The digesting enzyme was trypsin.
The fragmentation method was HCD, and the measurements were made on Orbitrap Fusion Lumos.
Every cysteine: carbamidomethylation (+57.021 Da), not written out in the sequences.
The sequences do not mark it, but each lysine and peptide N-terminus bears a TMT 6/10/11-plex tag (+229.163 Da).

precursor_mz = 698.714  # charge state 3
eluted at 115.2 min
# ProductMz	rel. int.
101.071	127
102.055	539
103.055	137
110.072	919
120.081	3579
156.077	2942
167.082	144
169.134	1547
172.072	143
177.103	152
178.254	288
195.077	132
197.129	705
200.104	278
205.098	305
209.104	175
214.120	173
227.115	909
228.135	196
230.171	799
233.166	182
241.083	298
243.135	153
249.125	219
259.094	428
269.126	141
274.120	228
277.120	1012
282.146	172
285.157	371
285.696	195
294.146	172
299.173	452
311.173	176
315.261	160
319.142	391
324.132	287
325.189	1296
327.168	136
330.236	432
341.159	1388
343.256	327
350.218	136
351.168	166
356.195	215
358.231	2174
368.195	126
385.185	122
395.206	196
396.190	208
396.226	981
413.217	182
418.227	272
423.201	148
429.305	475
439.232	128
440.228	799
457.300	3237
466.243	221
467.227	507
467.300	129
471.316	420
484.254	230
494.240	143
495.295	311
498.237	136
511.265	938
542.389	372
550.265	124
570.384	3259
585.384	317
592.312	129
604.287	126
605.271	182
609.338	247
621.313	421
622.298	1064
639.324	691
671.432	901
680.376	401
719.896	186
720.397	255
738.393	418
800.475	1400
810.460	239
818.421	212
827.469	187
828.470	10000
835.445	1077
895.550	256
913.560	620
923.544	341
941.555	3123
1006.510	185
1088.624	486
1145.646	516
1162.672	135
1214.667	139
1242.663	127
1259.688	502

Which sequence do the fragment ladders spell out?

Neutral precursor mass: 2093.120 Da, from m/z 698.714 at charge 3+.

y ladder as read from the C-terminus, with water plus a proton (19.018) as the base:
y1 156.077: +137.059 = H
y2 227.115: +71.038 = A
y3 341.159: +114.044 = N
y4 440.228: +99.069 = V
y5 511.265: +71.037 = A
y6 639.324: +128.059 = Q
y7 738.393: +99.069 = V
y8 835.445: +97.052 = P
y10 1006.510: +171.065 = maybe G + N; order not shown
Mass difference, last y ion to MH+: 1087.62 = residues not identified by this step

b series, N-terminal end first, starting from the mass of a proton (1.007):
b1 358.231: +357.224 = Q with the terminal +229.16
b2 457.300: +99.069 = V
b3 570.384: +113.084 = L/I
b5 828.470: +258.086 = maybe E + E
b6 941.555: +113.085 = L/I
b7 1088.624: +147.069 = F
b8 1145.646: +57.022 = G
b9 1259.688: +114.042 = N

Combined: QVL[258.086]LFGNPVQAVNAH. These steps give only the mass of each gap. Leu and Ile weigh the same, so both are written L.

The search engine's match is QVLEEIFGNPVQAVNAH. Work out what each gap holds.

The gap of 258.086 is EE, calculated 258.085.
The whole peptide comes to 2093.111 Da, against 2093.120 measured.

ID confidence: firm, 99%
Peaks accounted for:
101.071: imm Q
102.055: imm E
110.072: imm H
120.081: imm F
156.077: y1
169.134: int(PV-CO)
172.072: int(GN)
177.103: int(FG-CO)
197.129: int(PV)
200.104: int(QA)
205.098: int(FG)
209.104: y2-H2O
214.120: int(VN)
227.115: y2
228.135: int(VQ)
230.171: cleaved tag
241.083: int(EE-H2O)
243.135: int(LE)
259.094: int(EE)
269.126: int(GNP)
285.157: int(AVN)
299.173: int(VQA)
311.173: int(NPV)
319.142: int(FGN)
324.132: y3-NH3
325.189: int(PVQ)
330.236: a1
341.159: y3
356.195: int(AVNA)
358.231: b1
368.195: int(GNPV)
396.226: int(PVQA)
413.217: int(QAVN)
418.227: y8²⁺
423.201: y4-NH3
429.305: a2
439.232: int(NPVQ)
440.228: y4
457.300: b2
494.240: y5-NH3
495.295: int(PVQAV)
511.265: y5
542.389: a3
570.384: b3
609.338: int(PVQAVN)
622.298: y6-NH3
639.324: y6
738.393: y7
800.475: a5
810.460: b5-H2O
818.421: y8-NH3
828.470: b5
835.445: y8
913.560: a6
923.544: b6-H2O
941.555: b6
1006.510: y10
1088.624: b7
1145.646: b8
1242.663: b9-NH3
1259.688: b9